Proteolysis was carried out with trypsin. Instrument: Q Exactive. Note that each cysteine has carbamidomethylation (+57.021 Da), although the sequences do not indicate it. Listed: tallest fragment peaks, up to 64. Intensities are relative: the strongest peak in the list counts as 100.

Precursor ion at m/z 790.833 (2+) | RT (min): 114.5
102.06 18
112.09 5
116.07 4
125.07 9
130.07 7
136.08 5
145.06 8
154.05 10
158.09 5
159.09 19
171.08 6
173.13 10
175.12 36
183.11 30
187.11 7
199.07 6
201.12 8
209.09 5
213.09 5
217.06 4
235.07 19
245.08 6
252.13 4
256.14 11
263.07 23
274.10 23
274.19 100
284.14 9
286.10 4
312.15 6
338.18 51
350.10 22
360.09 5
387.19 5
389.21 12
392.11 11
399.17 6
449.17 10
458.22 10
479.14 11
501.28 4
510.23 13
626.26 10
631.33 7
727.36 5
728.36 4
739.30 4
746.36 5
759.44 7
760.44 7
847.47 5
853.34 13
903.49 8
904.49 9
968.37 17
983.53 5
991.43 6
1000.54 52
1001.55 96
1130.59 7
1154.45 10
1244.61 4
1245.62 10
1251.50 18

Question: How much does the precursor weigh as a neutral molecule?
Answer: The neutral mass is 1579.651 Da, from (m/z − 1.00728) × 2.

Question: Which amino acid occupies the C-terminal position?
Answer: Arginine [R].

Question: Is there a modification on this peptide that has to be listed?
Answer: No modification to report.

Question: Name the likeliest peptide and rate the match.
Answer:
  VTEPWDNNDGDYR - very strong

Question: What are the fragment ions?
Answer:
* 102.06 = Imm-E
* 112.09 = Imm-R-NH3
* 136.08 = Imm-Y
* 158.09 = y1-NH3
* 159.09 = Imm-W
* 173.13 = a2
* 175.12 = y1
* 183.11 = b2-H2O
* 201.12 = b2
* 312.15 = b3-H2O
* 338.18 = y2
* 399.17 = PWD internal
* 510.23 = y4
* 626.26 = y10++
* 739.30 = y6
* 853.34 = y7
* 968.37 = y8
* 1154.45 = y9
* 1251.50 = y10
Apparently also in the isolation window: VSM(+15.99)DEPGSGTLVDVR/2 at m/z 789.38, with b2 187.11, y2 274.19, y3 389.21, b4 449.17, y7 759.44, y9 903.49, y10 1000.54, y12 1244.61